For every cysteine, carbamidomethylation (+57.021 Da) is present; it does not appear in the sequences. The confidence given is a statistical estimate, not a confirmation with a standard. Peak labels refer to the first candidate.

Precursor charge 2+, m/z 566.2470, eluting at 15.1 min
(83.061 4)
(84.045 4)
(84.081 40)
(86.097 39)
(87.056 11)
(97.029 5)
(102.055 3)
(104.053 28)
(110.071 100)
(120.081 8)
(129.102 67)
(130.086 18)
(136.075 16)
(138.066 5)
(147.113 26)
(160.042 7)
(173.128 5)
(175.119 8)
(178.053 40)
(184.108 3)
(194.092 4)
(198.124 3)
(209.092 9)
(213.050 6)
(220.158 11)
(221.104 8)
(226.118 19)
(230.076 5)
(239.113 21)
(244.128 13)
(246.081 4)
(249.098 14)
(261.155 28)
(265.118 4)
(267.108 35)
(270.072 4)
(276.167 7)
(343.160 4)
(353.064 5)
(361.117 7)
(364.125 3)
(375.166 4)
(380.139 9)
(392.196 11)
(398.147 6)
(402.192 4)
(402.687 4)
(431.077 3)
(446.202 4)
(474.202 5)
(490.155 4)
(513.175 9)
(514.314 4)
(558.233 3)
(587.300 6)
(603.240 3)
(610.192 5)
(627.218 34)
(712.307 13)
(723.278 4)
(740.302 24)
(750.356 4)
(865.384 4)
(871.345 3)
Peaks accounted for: 147.113 y1 +K; 261.155 y2 +N; 392.196 y3 +M; 865.384 y7; 267.108 b2 +HE; 398.147 b3 +M; 513.175 b4 +D; 627.218 b5 +N; 740.302 b6 +I; 871.345 b7 +M; 129.102 y1-H2O; 130.086 y1-NH3; 244.128 y2-NH3; 375.166 y3-NH3; 249.098 b2-H2O; 380.139 b3-H2O; 610.192 b5-NH3; 723.278 b6-NH3; 239.113 a2; 712.307 a6; 230.076 internal-DN; 343.160 internal-DNI; 361.117 internal-MDN; 474.202 internal-MDNI; 84.045 imm E-H2O; 84.081 imm K-NH3; 86.097 imm L/I; 87.056 imm N; 102.055 imm E; 104.053 imm M; 110.071 imm H
Candidates:
#1 HEMDNIMNK: high, 99%
Precursor error: -4.8 ppm | Bonds covered: 7 of 8 | Neutral mass: 1130.479 Da

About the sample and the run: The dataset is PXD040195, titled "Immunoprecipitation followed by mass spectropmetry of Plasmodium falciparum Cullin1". Sample organism: Plasmodium falciparum 3D7. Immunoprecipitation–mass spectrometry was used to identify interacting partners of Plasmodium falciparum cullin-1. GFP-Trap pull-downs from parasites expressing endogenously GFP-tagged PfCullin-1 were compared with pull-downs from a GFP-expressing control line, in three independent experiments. Sample conditions: material: parasite lysate (asexual erythrocytic stages); genotype: GFP-expressing control; treatment: GFP-Trap immunoprecipitation; time: asynchronous culture; medium: RPMI 1640-albumax with human erythrocytes; extract: GFP-Trap eluate, in-gel tryptic digest. Peptides were produced with trypsin as the protease. The instrument was Q Exactive HF, and the fragmentation method was HCD.